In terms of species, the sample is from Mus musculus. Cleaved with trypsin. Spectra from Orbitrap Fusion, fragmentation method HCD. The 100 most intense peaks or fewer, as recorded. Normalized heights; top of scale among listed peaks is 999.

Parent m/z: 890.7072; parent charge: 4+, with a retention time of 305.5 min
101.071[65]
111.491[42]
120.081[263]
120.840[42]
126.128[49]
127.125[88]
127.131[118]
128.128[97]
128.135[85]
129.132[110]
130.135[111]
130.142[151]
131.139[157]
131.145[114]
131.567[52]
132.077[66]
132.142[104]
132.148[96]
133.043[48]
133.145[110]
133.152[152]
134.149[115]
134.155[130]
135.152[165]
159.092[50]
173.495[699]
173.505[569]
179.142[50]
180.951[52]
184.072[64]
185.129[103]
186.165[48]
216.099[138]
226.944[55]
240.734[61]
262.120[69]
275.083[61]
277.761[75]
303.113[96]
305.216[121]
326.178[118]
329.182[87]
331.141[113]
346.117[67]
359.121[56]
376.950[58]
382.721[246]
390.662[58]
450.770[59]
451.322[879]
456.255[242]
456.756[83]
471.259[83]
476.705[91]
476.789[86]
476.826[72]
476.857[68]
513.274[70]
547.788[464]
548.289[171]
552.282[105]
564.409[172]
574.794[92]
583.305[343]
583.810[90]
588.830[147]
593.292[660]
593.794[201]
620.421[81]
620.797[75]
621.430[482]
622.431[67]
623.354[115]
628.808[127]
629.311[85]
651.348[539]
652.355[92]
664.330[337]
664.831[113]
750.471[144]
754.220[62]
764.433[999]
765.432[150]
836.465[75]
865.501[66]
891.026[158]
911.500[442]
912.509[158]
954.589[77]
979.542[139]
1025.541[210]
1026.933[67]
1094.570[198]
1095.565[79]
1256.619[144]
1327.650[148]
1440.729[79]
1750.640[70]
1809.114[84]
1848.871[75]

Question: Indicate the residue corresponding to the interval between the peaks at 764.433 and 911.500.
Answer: gap=147.067; residue=phenylalanine (F); residue mass=147.068

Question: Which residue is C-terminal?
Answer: K = lysine.

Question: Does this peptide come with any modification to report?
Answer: Yes. The peptide carries the following: a TMTpro tag on the N-terminus, carbamidomethylation on C2, carbamidomethylation on C7 and a TMTpro tag on K27.

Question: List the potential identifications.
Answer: [TMTpro]-SC[Carbamidomethyl]VLFNC[Carbamidomethyl]AALASQIAAEQNLDNDEGLK[TMTpro] [confident, 99%]

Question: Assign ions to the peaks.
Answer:
m/z 101.071: imm(Q)
m/z 120.081: imm(F)
m/z 126.128: reporter
m/z 127.125: reporter
m/z 127.131: reporter
m/z 128.128: reporter
m/z 128.135: reporter
m/z 129.132: reporter
m/z 130.135: reporter
m/z 130.142: reporter
m/z 131.139: reporter
m/z 131.145: reporter
m/z 132.142: reporter
m/z 132.148: reporter
m/z 133.043: imm(C(cam))
m/z 133.145: reporter
m/z 133.152: reporter
m/z 134.149: reporter
m/z 134.155: reporter
m/z 135.152: reporter
m/z 185.129: internal AL
m/z 216.099: internal SQ
m/z 262.120: internal FN
m/z 275.083: internal NC[Carbamidomethyl]
m/z 303.113: internal C[Carbamidomethyl]AA
m/z 305.216: intact tag
m/z 329.182: internal SQI
m/z 346.117: internal NC[Carbamidomethyl]A
m/z 359.121: internal NDE
m/z 451.322: y(1)
m/z 547.788: y(7)(2+)
m/z 548.289: y(7)(2+) M+1
m/z 552.282: b(2)
m/z 564.409: y(2)
m/z 621.430: y(3)
m/z 622.431: y(3) M+1
m/z 623.354: a(3)
m/z 651.348: b(3)
m/z 652.355: b(3) M+1
m/z 750.471: y(4)
m/z 764.433: b(4)
m/z 765.432: b(4) M+1
m/z 865.501: y(5)
m/z 911.500: b(5)
m/z 912.509: b(5) M+1
m/z 979.542: y(6)
m/z 1025.541: b(6)
m/z 1094.570: y(7)
m/z 1095.565: y(7) M+1
m/z 1256.619: b(8)
m/z 1327.650: b(9)
m/z 1440.729: b(10)

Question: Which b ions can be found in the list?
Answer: b2, b3, b4, b5, b6, b8, b9 and b10.

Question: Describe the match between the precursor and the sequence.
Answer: Error +1.5 ppm vs. calculated m/z 890.7059.

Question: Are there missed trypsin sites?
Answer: No site was missed.